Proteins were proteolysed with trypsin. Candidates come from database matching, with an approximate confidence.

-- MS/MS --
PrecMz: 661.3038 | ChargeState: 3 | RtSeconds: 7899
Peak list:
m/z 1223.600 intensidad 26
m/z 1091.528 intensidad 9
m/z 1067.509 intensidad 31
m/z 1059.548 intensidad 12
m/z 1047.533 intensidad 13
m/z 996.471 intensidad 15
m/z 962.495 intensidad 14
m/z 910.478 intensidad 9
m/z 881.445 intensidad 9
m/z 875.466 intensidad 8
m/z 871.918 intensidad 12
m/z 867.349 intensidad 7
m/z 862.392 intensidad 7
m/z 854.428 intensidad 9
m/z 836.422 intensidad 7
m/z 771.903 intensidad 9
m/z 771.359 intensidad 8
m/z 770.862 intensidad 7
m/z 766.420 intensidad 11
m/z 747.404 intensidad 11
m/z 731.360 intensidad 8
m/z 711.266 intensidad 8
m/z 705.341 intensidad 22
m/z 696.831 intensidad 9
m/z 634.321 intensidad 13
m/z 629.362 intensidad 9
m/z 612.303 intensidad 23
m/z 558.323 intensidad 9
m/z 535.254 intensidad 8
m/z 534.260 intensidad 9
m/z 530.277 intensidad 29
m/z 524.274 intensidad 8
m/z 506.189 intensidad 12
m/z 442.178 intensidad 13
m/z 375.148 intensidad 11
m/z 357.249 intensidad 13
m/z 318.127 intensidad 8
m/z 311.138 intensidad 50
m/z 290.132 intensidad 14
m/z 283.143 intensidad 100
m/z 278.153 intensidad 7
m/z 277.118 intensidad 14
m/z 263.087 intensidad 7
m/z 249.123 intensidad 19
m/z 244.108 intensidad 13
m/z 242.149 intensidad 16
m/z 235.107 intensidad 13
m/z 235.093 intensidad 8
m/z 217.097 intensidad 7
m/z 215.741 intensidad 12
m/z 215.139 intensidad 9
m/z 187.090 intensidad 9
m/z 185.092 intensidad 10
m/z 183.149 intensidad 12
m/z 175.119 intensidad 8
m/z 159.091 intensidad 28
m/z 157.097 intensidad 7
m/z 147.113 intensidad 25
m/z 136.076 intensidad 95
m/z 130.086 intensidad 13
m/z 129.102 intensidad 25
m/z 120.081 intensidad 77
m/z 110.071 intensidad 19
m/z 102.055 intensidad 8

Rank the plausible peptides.
YFMMWGVADDHASNPIK (99%)

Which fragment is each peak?
  110.071 imm H
  120.081 imm F
  129.102 y1-18
  130.086 y1-17
  136.076 imm Y
  147.113 y1
  157.097 int. GV
  159.091 imm W
  235.093 int. MM-28
  244.108 int. WG
  263.087 int. MM
  283.143 a2
  290.132 int. MW-28
  311.138 b2
  318.127 int. MW
  357.249 y3
  375.148 int. MWG
  442.178 b3
  506.189 int. MMWG
  534.260 y10^2
  558.323 y5
  612.303 y12^2
  629.362 y6
  696.831 y13-17^2
  705.341 y13^2
  766.420 y7
  770.862 y14^2
  771.359 y14^2 iso1
  881.445 y8
  996.471 y9
  1067.509 y10
  1223.600 y12

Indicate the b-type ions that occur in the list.
b2 and b3.